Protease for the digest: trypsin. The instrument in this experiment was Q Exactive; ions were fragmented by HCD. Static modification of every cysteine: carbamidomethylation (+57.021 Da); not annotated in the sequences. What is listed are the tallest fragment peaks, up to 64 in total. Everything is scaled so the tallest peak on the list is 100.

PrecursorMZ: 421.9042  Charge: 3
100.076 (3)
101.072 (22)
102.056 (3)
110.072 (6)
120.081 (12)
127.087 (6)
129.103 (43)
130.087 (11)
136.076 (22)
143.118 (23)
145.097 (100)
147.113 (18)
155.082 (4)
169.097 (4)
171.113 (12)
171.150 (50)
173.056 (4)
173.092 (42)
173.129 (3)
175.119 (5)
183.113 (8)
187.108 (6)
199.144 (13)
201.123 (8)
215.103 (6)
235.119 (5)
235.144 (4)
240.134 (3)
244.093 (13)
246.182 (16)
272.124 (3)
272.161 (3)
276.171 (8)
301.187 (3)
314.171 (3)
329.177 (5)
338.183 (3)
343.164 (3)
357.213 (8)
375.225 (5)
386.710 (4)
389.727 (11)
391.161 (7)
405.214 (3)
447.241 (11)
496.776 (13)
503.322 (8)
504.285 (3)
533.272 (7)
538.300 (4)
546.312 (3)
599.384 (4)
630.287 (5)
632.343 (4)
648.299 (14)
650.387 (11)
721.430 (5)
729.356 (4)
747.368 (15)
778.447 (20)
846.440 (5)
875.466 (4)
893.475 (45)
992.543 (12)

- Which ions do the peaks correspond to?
  immonium E 102.056
immonium F 120.081
y(1)-18 129.103
y(1)-17 130.087
AV-28 internal 143.118
a(2) 145.097
y(1) 147.113
b(2)-18 155.082
AV internal 171.113
VV-28 internal 171.150
DG internal 173.056
b(2) 173.092
VD-28 internal 187.108
VV internal 199.144
VD internal 215.103
DGA internal 244.093
y(2) 246.182
VDG internal 272.124
b(3) 272.161
FK internal 276.171
VVD internal 314.171
VDGA internal 343.164
y(3)-18 357.213
y(3) 375.225
y(7)^2 389.727
DGAF internal 391.161
FKE internal 405.214
y(8)^2 447.241
y(9)^2 496.776
y(4) 503.322
FKEV internal 504.285
y(10)^2 546.312
y(5) 650.387
y(6) 721.430
y(7) 778.447
y(8)-18 875.466
y(8) 893.475
y(9) 992.543

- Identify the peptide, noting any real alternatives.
  TAVVDGAFKEVK, high, 99%

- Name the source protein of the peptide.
  Peroxiredoxin-2 (PRDX2, P32119), residues 18 to 29.